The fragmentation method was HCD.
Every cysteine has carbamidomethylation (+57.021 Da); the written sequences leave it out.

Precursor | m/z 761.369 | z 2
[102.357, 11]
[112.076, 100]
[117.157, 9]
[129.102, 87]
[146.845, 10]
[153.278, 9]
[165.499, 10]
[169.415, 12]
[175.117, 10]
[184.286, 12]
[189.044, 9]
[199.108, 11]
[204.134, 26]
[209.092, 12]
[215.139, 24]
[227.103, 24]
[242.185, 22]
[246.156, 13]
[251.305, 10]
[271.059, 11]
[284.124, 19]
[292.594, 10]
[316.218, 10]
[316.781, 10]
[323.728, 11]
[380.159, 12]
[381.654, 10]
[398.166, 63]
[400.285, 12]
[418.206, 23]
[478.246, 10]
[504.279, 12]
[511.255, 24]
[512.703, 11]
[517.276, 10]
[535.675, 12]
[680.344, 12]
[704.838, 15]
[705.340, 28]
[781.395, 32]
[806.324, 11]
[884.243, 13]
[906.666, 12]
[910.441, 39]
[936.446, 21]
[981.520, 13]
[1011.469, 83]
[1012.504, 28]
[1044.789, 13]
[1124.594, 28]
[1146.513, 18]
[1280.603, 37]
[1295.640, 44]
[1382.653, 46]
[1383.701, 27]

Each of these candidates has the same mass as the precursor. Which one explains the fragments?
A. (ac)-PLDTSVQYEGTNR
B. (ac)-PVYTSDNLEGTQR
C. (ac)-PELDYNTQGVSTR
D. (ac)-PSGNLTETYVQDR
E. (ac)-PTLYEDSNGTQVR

Answer: D
Matched b and y ions by option: 2 for A, 2 for B, 2 for C, 13 for D and 3 for E.

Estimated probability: 90%
Identified fragments: 175.117 y1 +R | 418.206 y3 +QD | 517.276 y4 +V | 680.344 y5 +Y | 781.395 y6 +T | 910.441 y7 +E | 1011.469 y8 +T | 1295.640 y11 +GNL | 1382.653 y12 +S | 227.103 b2 +(ac)-PS | 284.124 b3 +G | 398.166 b4 +N | 511.255 b5 +L | 209.092 b2-H2O | 380.159 b4-H2O | 112.076 a1 | 199.108 a2 | 215.139 internal LT